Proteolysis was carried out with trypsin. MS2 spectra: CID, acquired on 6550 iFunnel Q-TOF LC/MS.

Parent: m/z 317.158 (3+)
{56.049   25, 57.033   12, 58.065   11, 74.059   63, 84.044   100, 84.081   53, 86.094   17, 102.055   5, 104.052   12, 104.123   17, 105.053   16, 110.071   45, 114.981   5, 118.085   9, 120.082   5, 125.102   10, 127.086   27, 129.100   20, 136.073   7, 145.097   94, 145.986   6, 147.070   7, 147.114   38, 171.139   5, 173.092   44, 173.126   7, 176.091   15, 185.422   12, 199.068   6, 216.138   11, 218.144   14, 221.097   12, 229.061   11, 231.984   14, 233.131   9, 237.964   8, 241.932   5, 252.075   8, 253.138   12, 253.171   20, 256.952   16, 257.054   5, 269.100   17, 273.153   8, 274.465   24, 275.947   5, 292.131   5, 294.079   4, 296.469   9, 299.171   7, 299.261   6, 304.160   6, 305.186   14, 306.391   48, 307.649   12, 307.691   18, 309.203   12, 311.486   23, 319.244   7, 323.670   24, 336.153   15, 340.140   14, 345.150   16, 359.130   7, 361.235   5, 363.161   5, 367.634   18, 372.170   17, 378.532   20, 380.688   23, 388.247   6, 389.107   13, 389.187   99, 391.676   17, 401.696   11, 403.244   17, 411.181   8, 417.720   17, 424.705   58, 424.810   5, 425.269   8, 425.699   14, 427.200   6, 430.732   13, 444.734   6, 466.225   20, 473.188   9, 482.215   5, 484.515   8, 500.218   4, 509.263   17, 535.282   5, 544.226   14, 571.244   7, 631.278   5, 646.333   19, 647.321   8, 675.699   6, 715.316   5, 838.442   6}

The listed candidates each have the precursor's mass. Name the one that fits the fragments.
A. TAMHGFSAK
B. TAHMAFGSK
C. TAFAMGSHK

Candidate A. Matched fragment ions of the b and y series: 10 for A, 7 for B and 5 for C.

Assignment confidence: secure, 99%
Interpreted peaks: 74.059 [y1²⁺], 84.081 [immonium K-NH3], 104.052 [immonium M], 110.071 [immonium H], 120.082 [immonium F], 129.100 [y1-H2O], 145.097 [a2], 147.114 [y1], 173.092 [b2], 221.097 [b4²⁺], 292.131 [int(GFS)], 305.186 [y3], 311.486 [p-NH3³⁺], 323.670 [y6²⁺], 389.187 [y7²⁺], 424.705 [y8²⁺], 509.263 [y5], 646.333 [y6]